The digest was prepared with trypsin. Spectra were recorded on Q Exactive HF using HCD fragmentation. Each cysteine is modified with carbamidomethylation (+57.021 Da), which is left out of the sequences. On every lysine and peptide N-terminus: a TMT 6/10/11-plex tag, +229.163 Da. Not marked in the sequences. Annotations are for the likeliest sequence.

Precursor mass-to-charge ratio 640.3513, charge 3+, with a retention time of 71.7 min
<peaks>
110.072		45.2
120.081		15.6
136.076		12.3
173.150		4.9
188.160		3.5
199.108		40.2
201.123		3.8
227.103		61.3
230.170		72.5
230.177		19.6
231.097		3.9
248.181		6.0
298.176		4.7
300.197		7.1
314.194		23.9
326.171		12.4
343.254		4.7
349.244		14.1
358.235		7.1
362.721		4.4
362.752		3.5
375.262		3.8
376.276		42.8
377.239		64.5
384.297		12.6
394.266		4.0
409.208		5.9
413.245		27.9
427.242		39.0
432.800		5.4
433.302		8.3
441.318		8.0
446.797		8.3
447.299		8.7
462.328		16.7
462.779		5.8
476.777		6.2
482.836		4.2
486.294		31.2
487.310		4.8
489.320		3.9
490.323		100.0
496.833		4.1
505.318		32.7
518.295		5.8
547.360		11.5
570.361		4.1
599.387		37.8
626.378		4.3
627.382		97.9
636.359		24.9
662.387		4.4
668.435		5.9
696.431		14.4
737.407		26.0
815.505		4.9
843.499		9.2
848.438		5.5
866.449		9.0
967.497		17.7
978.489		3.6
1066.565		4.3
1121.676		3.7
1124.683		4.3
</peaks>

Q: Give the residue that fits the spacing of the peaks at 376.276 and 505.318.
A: The gap is 129.042, which matches glutamate (E), residue mass 129.043.

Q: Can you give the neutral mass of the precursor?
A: (m/z − 1.00728) × 3 = 1918.032 Da.

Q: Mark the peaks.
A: 110.072 = imm. H; 120.081 = imm. F; 199.108 = PE-CO internal; 201.123 = VT internal; 227.103 = PE internal; 230.170 = whole tag; 231.097 = TE internal; 314.194 = b3^2; 326.171 = PEV internal; 349.244 = a1; 362.721 = b4^2; 376.276 = y1; 377.239 = b1; 427.242 = b5^2; 462.328 = a2; 476.777 = b6^2; 487.310 = y2-H2O; 490.323 = b2; 505.318 = y2; 518.295 = b7-H2O^2; 599.387 = a3; 627.382 = b3; 636.359 = y3; 737.407 = y4; 848.438 = y5-H2O; 866.449 = y5; 967.497 = y6; 1066.565 = y7

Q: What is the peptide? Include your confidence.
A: FLHPEVTETMEK [0.99]

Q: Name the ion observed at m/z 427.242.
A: The ion observed at m/z 427.242 is b5^2. It represents the first 5 residues (FLHPE), charge 2+.

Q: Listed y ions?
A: y1, y2, y3, y4, y5, y6 and y7.

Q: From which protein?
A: Ubiquitin-like protein 4A (UBL4A, P11441), residues 142 to 153.

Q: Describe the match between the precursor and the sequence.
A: Using the theoretical m/z of 640.3498, one obtains an error of +2.3 ppm.